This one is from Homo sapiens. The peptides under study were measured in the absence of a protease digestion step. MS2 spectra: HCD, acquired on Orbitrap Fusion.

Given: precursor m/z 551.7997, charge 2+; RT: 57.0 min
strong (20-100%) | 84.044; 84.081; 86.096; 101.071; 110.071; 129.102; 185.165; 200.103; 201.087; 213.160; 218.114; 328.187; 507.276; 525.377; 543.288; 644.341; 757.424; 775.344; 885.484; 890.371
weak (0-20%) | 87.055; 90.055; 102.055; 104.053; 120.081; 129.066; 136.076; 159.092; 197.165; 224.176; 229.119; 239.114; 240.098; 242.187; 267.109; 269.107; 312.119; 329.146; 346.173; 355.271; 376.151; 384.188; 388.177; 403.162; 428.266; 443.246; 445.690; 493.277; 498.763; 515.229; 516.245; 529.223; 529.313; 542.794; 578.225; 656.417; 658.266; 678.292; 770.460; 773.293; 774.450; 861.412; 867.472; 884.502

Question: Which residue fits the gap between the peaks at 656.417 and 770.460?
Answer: With a residue mass of 114.043, asparagine (N) matches the gap of 114.043.

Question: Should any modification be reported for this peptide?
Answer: No.

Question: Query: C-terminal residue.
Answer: A, that is, alanine.

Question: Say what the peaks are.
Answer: 90.055 is y1 +A | 578.225 is y5 | 861.412 is y8 +IGL | 242.187 is b2 +KL | 355.271 is b3 +I | 525.377 is b5 +GL | 656.417 is b6 +M | 770.460 is b7 +N | 884.502 is b8 +N | 507.276 is b9(2+) +E | 201.087 is y2-H2O | 224.176 is b2-H2O | 867.472 is b8-NH3 | 498.763 is b9-NH3(2+) | 542.794 is precursor-H2O(2+) | 543.288 is precursor-NH3(2+) | 84.044 is imm E-H2O | 84.081 is imm K-NH3 | 86.096 is imm L/I | 87.055 is imm N | 102.055 is imm E | 104.053 is imm M

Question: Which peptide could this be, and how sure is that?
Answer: KLIGLMNNEA
Probability: 99%
Lower-ranked matches: -
Probably co-isolated: LVDPYMHEV (2+, m/z 551.77): 213.160 is b2 | 328.187 is b3 | 384.188 is y3 | 515.229 is y4 | 678.292 is y5 | 775.344 is y6 | 890.371 is y7